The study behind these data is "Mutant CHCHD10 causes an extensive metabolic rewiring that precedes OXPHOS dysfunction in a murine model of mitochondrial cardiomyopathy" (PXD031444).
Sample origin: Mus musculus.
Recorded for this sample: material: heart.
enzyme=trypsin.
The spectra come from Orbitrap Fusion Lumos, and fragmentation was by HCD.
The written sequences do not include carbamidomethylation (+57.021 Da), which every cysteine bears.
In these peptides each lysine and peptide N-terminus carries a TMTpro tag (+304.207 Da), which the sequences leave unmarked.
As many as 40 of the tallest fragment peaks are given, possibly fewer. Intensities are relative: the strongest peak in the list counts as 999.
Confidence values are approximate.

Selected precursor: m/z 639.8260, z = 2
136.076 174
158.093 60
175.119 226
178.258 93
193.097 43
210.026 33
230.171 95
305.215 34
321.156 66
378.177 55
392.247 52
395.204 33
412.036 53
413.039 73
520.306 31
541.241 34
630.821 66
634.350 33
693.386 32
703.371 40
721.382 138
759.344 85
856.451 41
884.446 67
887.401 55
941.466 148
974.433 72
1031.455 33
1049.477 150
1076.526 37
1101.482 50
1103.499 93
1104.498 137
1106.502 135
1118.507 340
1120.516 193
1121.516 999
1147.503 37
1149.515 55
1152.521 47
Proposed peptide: SQGGSYGYR
Chance of being right: 99%
Molecular formula: C49[13C]7H84N14[15N]2O18 | Monoisotopic mass: 1277.6325 Da | Error: +3.9 ppm | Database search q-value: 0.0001 | Source protein: Cold-inducible RNA-binding protein (Cirbp, P60824) | Residues: 146-154 | Organism: Mus musculus
Matched peaks:
136.076 → immonium Y
158.093 → y1-NH3+
175.119 → y1+
305.215 → whole tag
321.156 → y2-NH3+
378.177 → y3-NH3+
392.247 → b1+
395.204 → y3+
520.306 → b2+
541.241 → y4-NH3+
630.821 → parent-H2O++
634.350 → b4+
693.386 → a5+
703.371 → b5-H2O+
721.382 → b5+
759.344 → y7+
856.451 → a6+
884.446 → b6+
887.401 → y8+
941.466 → b7+